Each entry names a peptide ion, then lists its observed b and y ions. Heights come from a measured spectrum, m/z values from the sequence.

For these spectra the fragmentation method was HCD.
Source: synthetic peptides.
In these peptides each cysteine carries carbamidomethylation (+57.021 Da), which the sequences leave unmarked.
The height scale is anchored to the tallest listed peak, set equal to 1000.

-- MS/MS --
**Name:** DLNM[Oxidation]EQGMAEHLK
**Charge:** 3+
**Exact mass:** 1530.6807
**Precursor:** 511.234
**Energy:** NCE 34
m/e, abundance, annotation
147.113, 1000, y1
229.118, 375, b2
260.197, 250, y2
299.171, 75, y5++
343.161, 75, b3
397.256, 175, y3
457.232, 50, y8++
490.197, 25, b4
526.298, 150, y4
595.271, 50, y10++
597.336, 375, y5
728.376, 100, y6
785.397, 250, y7
913.456, 75, y8
1042.499, 50, y9

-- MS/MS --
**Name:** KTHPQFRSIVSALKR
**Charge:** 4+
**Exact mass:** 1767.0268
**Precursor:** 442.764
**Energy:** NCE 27
m/e, abundance, annotation
175.119, 179, y1
208.653, 60, y3++
230.150, 45, b2
244.171, 45, y4++
287.687, 104, y5++
303.214, 134, y2
337.221, 30, y6++
365.873, 30, b9+++
367.209, 119, b3
398.896, 60, b10+++
416.298, 194, y3
427.907, 30, b11+++
467.949, 1000, y12+++
487.335, 119, y4
513.635, 716, y13+++
547.318, 567, y14+++
548.307, 179, b9++
574.367, 254, y5
588.864, 75, y10++
597.841, 75, b10++
641.357, 75, b11++
652.893, 90, y11++
673.436, 30, y6
676.875, 45, b12++
701.420, 836, y12++

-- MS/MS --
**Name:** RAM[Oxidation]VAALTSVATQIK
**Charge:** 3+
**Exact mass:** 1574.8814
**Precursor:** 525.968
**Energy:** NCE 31
m/e, abundance, annotation
147.113, 140, y1
188.094, 10, b3++
260.197, 90, y2
273.147, 210, b5++
308.665, 160, b6++
330.208, 20, y6++
365.207, 110, b7++
373.724, 10, y7++
375.181, 40, b3
388.255, 50, y3
415.731, 170, b8++
424.248, 40, y8++
474.249, 170, b4
489.303, 270, y4
545.286, 210, b5
560.340, 780, y5
594.824, 10, b12++
616.324, 1000, b6
659.409, 340, y6
729.408, 490, b7
746.441, 510, y7
830.455, 100, b8
847.488, 350, y8
917.487, 90, b9
960.572, 30, y9
1031.609, 30, y10

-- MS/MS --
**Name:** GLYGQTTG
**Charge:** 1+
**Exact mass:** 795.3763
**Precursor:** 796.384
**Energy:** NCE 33
m/e, abundance, annotation
171.113, 349, b2
177.087, 512, y2
278.135, 512, y3
334.176, 1000, b3
391.198, 860, b4
519.256, 233, b5
620.304, 279, b6
626.278, 140, y6

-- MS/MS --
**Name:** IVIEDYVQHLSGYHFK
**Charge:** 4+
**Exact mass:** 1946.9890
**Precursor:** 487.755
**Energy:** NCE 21
m/e, abundance, annotation
213.160, 440, b2
294.181, 20, y2
326.244, 20, b3
431.240, 10, y3
460.235, 30, y11+++
494.754, 40, y8++
498.577, 20, y12+++
541.591, 40, y13+++
558.783, 70, y9++
570.313, 20, b5
579.286, 1000, y14+++
608.317, 100, y10++
612.309, 80, y15+++
651.325, 10, y5
689.849, 80, y11++
733.377, 10, b6
738.357, 50, y6
747.362, 500, y12++
811.884, 370, y13++
851.441, 10, y7
868.426, 20, y14++